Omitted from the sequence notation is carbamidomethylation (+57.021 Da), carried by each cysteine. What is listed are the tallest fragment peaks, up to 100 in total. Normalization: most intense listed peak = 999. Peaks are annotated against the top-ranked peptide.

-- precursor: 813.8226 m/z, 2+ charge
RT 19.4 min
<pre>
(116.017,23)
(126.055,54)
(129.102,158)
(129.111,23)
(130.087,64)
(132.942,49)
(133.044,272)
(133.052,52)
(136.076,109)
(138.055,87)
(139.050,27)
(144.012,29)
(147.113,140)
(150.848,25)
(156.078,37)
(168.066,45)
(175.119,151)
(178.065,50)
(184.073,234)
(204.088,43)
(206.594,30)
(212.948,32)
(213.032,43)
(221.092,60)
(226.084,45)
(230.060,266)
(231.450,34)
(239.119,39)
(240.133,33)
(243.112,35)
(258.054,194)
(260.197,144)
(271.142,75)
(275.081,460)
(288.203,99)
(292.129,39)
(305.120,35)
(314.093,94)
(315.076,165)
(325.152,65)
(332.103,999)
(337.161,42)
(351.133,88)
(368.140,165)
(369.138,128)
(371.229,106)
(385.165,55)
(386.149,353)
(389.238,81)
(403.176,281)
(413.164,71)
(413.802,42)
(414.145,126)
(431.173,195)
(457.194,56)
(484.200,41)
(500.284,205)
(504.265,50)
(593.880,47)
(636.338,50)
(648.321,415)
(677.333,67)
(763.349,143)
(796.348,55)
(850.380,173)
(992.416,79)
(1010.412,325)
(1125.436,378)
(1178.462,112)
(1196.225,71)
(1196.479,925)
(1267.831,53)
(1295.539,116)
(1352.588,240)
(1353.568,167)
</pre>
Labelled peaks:
m/z 129.102: y1-H2O
m/z 130.087: y1-NH3
m/z 133.044: a1
m/z 147.113: y1
m/z 258.054: b2-NH3
m/z 260.197: y2
m/z 271.142: int. NGV
m/z 275.081: b2
m/z 314.093: b3-H2O
m/z 315.076: b3-NH3
m/z 332.103: b3
m/z 371.229: y3-H2O
m/z 389.238: y3
m/z 403.176: a4
m/z 413.164: b4-H2O
m/z 414.145: b4-NH3
m/z 431.173: b4
m/z 484.200: b5-H2O
m/z 504.265: y4
m/z 648.321: y6
m/z 763.349: y7
m/z 850.380: y8
m/z 1010.412: y9
m/z 1125.436: y10
m/z 1178.462: y11-H2O
m/z 1196.479: y11
m/z 1295.539: y12
Best candidate: CNGVADCSDGSDELK (confidence 99%)
Modified residues: only the fixed ones | Mass error: +0.6 ppm | Share of listed intensity explained: 62% | Measured neutral mass: 1625.631 Da | Order not shown by the fragments: C1-N2, G10-S11

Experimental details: Digestion protease: trypsin. Fragmentation was done with HCD.